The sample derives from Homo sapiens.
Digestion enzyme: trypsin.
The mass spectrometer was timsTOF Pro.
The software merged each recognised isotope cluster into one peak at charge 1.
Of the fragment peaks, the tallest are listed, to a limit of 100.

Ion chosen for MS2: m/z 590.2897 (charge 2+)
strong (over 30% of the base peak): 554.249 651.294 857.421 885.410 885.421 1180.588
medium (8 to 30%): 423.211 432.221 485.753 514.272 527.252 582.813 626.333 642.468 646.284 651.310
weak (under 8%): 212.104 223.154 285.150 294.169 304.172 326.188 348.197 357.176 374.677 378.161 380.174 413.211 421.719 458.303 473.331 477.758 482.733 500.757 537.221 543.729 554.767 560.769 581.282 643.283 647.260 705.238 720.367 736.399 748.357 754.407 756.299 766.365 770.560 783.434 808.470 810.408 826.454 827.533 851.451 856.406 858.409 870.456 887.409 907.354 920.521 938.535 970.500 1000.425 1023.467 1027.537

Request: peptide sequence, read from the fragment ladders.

Taking the precursor at m/z 590.2897 with its charge of 2+, we get a neutral mass of 1178.565 Da.

Series: y; read from: C-terminus; start: water plus a proton (19.018):
y ion 432.221: +413.203 = a gap (residues unknown)
y ion 626.333: +194.112 = a gap consistent with P + P
y ion 1023.467: +397.134 = a gap (residues unknown)
Between the last y ion and the whole peptide (MH+): 156.11 = R

b series, reading in from the N-terminus, initial value a proton (1.007):
b2 294.169: +293.162 = a gap consistent with H + R
b3 423.211: +129.042 = E
b4 554.249: +131.038 = M
b5 651.310: +97.061 = P
b6 748.357: +97.047 = P
b7 885.410: +137.053 = H
Delta mass, final b ion to full peptide (MH+ minus water): 276.15 = a gap consistent with L/I + Y

b 294.169 plus y 1023.467 differs from the neutral mass plus two protons by 137.06 = H

Reading, N- to C-terminus: RHEMPPH{276.15} (unresolved stretches are given as masses).

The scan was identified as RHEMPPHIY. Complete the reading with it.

The gap of 276.15 is IY, calculated 276.147.
Calculated mass 1178.565 Da; observed 1178.565 Da.

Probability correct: 0.99
Peak labels:
294.169	b2
374.677	b6^2
423.211	b3
432.221	y3
537.221	b4-17
554.249	b4
581.282	parent-18^2
626.333	y5
651.310	b5
748.357	b6
857.421	a7
885.410	b7
1023.467	y8